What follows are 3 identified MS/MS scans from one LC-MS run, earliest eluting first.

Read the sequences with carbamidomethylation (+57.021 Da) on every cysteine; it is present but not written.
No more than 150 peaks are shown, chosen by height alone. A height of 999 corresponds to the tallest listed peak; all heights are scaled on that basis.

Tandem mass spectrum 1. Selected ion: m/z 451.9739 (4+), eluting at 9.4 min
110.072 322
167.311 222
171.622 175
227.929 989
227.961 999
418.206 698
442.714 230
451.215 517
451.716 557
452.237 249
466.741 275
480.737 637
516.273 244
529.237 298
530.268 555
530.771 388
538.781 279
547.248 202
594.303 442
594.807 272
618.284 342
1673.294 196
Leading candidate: ALEHHRSEVQAEQDR (prob. 0.90)
Precursor mass error: +2.9 ppm
Protein: MICOS complex subunit MIC60 (Immt, A0AAX6P6D9)
Observed mass: 1803.866 Da
Fragment annotation: 110.072 (H immonium), 418.206 (y3), 480.737 (b8²⁺), 529.237 (y4-H2O), 530.268 (b9²⁺), 530.771 (b9²⁺ isotope), 547.248 (y4), 594.303 (b10²⁺), 594.807 (b10²⁺ isotope), 618.284 (y5)

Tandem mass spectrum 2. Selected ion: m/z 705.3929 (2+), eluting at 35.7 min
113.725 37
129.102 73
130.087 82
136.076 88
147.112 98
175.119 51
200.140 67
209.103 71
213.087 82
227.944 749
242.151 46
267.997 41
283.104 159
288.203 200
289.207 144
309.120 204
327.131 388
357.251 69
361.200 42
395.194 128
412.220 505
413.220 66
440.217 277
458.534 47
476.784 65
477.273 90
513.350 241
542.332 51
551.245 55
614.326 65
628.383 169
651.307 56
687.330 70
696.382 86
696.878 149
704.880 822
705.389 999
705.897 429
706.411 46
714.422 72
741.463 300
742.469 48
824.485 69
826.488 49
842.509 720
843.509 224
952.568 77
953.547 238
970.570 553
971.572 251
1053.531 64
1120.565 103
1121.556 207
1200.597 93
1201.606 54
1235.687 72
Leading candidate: [-17.0265]-QTNIQTLDRPIK (prob. 0.99)
Precursor mass error: +2.7 ppm
Observed mass: 1408.771 Da
Fragment annotation: 129.102 (y1-H2O), 130.087 (y1-NH3), 147.112 (y1), 213.087 (b2), 242.151 (int. IQ), 309.120 (b3-H2O), 327.131 (b3), 357.251 (y3), 412.220 (a4), 413.220 (a4 isotope), 440.217 (b4), 476.784 (y8-H2O²⁺), 477.273 (y8-NH3²⁺), 513.350 (y4), 542.332 (y9²⁺), 551.245 (b5-NH3), 628.383 (y5), 651.307 (b6-H2O), 696.382 (precursor-H2O²⁺), 696.878 (precursor-NH3²⁺), 705.389 (precursor²⁺), 705.897 (precursor²⁺ isotope), 741.463 (y6), 742.469 (y6 isotope), 842.509 (y7), 843.509 (y7 isotope), 952.568 (y8-H2O), 953.547 (y8-NH3), 970.570 (y8), 971.572 (y8 isotope), 1053.531 (b9)

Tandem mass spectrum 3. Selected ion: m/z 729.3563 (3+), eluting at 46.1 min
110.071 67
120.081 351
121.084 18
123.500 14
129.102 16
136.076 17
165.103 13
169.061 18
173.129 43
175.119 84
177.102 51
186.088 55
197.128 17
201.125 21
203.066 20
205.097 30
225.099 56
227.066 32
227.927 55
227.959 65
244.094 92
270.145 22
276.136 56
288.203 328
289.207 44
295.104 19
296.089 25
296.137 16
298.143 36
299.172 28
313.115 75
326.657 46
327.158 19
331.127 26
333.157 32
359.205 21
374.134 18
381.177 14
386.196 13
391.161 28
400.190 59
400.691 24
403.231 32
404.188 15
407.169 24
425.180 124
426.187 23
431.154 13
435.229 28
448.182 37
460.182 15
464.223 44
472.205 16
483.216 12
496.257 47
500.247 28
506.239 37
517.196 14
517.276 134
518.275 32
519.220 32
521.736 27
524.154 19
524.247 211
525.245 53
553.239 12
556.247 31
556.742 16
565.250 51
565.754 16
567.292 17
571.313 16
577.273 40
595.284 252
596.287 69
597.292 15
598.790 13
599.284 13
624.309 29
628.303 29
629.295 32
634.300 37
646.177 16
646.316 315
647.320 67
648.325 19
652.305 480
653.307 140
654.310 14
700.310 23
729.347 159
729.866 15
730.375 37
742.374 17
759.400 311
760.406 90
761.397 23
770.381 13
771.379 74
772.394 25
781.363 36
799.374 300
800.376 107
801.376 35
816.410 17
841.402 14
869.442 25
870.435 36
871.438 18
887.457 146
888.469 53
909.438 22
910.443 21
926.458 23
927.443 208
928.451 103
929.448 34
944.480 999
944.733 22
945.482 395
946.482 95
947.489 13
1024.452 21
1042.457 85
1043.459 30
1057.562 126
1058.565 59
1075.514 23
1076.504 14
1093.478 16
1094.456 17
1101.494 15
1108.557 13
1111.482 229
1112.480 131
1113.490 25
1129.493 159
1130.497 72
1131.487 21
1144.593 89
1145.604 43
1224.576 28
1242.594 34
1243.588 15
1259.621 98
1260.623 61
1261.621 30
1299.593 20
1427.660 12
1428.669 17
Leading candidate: HSAEVAGFQDSIGQLENDLR (prob. 0.99)
Precursor mass error: +3.2 ppm
Observed mass: 2185.047 Da
Fragment annotation: 110.071 (H immonium), 120.081 (F immonium), 121.084 (F immonium isotope), 173.129 (int. SI-CO), 175.119 (y1), 177.102 (int. GF-CO), 186.088 (int. GQ), 201.125 (int. SI), 203.066 (int. DS), 205.097 (int. GF), 225.099 (b2), 244.094 (int. QD), 276.136 (int. FQ), 288.203 (y2), 289.207 (y2 isotope), 296.137 (b3), 298.143 (b6²⁺), 299.172 (int. IGQ), 313.115 (int. QDS-H2O), 326.657 (b7²⁺), 327.158 (b7²⁺ isotope), 331.127 (int. QDS), 333.157 (int. GFQ), 391.161 (int. FQD), 400.190 (b8²⁺), 400.691 (b8²⁺ isotope), 403.231 (y3), 407.169 (b4-H2O), 425.180 (b4), 426.187 (b4 isotope), 435.229 (y7-H2O²⁺), 448.182 (int. GFQD), 464.223 (b9²⁺), 472.205 (int. LEND), 500.247 (y4-NH3), 506.239 (b5-H2O), 517.276 (y4), 518.275 (y4 isotope), 521.736 (b10²⁺), 524.247 (b5), 525.245 (b5 isotope), 556.247 (b11-H2O²⁺), 565.250 (b11²⁺), 565.754 (b11²⁺ isotope), 567.292 (a6), 577.273 (b6-H2O), 595.284 (b6), 596.287 (b6 isotope), 597.292 (b6 2nd isotope), 624.309 (a7), 628.303 (y5-H2O), 629.295 (y5-NH3), 634.300 (b7-H2O), 646.316 (y5), 647.320 (y5 isotope), 648.325 (y5 2nd isotope), 652.305 (b7), 653.307 (b7 isotope), 654.310 (b7 2nd isotope), 742.374 (y6-NH3), 759.400 (y6), 760.406 (y6 isotope), 771.379 (a8), 781.363 (b8-H2O), 799.374 (b8), 800.376 (b8 isotope), 801.376 (b8 2nd isotope), 869.442 (y7-H2O), 870.435 (y7-NH3), 871.438 (y7-NH3 isotope), 887.457 (y7), 926.458 (y8-H2O), 927.443 (b9), 928.451 (b9 isotope), 929.448 (b9 2nd isotope), 944.480 (y8), 945.482 (y8 isotope), 946.482 (y8 2nd isotope), 947.489 (y8 3rd isotope), 1024.452 (b10-H2O), 1042.457 (b10), 1043.459 (b10 isotope), 1057.562 (y9), 1058.565 (y9 isotope), 1101.494 (a11), 1111.482 (b11-H2O), 1112.480 (b11-H2O isotope), 1113.490 (b11-H2O 2nd isotope), 1129.493 (b11), 1130.497 (b11 isotope), 1144.593 (y10), 1145.604 (y10 isotope), 1224.576 (b12-H2O), 1259.621 (y11), 1260.623 (y11 isotope), 1261.621 (y11 2nd isotope), 1299.593 (b13), 1427.660 (b14), 1428.669 (b14 isotope)

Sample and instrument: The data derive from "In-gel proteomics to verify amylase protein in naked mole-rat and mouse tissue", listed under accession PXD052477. Organisms in this study: Mus musculus and Heterocephalus glaber. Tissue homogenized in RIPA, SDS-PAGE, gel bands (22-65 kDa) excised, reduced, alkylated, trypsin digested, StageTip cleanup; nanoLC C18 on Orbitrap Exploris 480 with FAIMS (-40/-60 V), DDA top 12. The sample: extract: in-gel tryptic digest. Digestion enzyme: trypsin. Instrument = Orbitrap Exploris 480; fragmentation = HCD.